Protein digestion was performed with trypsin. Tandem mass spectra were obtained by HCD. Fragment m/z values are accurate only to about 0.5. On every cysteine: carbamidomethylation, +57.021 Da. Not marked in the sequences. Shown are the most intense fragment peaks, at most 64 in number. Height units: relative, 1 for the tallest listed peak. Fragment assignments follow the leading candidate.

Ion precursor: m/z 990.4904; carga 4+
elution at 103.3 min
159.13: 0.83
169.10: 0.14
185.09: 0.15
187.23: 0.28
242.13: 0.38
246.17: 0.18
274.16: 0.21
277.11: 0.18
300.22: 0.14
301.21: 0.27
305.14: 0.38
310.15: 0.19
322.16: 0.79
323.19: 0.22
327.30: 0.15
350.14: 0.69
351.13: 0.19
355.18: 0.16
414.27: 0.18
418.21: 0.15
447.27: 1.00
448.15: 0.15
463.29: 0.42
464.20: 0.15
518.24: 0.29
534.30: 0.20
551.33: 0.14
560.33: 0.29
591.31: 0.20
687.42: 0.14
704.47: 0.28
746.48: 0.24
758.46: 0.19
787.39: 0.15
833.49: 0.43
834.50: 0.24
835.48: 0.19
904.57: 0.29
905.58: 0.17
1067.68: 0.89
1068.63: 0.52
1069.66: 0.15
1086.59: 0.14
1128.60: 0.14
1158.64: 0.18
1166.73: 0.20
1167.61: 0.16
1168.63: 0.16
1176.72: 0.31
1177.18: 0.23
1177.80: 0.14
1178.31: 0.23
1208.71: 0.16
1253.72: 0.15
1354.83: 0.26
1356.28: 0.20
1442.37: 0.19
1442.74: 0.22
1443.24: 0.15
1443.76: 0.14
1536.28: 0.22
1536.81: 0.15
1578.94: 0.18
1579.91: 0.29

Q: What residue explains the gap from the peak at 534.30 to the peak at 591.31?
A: The two peaks differ by 57.01; this matches glycine (G), residue mass 57.02.

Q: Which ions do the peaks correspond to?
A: 310.15 y2+ +YK, 447.27 y3+ +H, 560.33 y4+ +I, 746.48 y5+ +W, 833.49 y6+ +S, 904.57 y7+ +A, 1067.68 y8+ +Y, 1166.73 y9+ +V, 1253.72 y10+ +S, 1354.83 y11+ +T, 1176.72 y20++, 1356.28 y24++, 1442.37 y26++ +GD, 1578.94 y28++ +SW, 350.14 b2+ +WY, 463.29 b3+ +L, 534.30 b4+ +A, 591.31 b5+ +G, 704.47 b6+ +I, 1536.81 b14+, 322.16 a2+, 159.13 W immonium, 351.13 b2+ 13C, 448.15 y3+ 13C, 464.20 b3+ 13C, 834.50 y6+ 13C, 905.58 y7+ 13C, 1068.63 y8+ 13C, 1167.61 y9+ 13C

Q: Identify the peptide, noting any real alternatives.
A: WYLAGIVSWGDACGAPNRPGVYTLTSVYASWIHYK 99%